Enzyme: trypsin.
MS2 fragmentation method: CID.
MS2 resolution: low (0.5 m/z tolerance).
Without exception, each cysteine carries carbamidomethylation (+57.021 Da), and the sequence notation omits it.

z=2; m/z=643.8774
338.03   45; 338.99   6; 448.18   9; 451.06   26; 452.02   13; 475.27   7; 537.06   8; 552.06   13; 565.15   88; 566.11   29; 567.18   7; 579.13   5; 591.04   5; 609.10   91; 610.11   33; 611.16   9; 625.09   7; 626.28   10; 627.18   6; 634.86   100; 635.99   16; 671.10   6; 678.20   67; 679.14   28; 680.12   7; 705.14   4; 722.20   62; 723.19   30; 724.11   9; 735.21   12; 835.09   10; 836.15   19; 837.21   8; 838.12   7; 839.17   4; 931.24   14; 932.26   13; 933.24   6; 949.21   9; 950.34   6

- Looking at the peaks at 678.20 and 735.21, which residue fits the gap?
  For a gap of 57.01, the match is glycine (G), with residue mass 57.02.

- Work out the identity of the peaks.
  451.06 is y3 +IYR; 552.06 is y4 +T; 609.10 is y5 +G; 722.20 is y6 +L; 452.02 is b4; 565.15 is b5 +I; 678.20 is b6 +L; 735.21 is b7 +G; 836.15 is b8 +T; 591.04 is y5-H2O; 705.14 is y6-NH3; 579.13 is y10-H2O++; 338.03 is b3 or y2; 931.24 is y8-H2O or b9-H2O; 949.21 is y8 or b9; 634.86 is prec-H2O++; 566.11 is b5 iso1; 610.11 is y5 iso1; 679.14 is b6 iso1; 723.19 is y6 iso1; 837.21 is b8 iso1

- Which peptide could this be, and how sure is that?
  [-17.0265]-QLLNILGTIYR (very strong, 99%)

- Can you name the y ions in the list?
  y3, y4, y5 and y6.

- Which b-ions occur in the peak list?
  b4, b5, b6, b7 and b8.

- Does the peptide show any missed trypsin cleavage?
  No site was missed.

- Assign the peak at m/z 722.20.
  The ion y6 accounts for m/z 722.20: the last 6 residues (LGTIYR), charge 1+.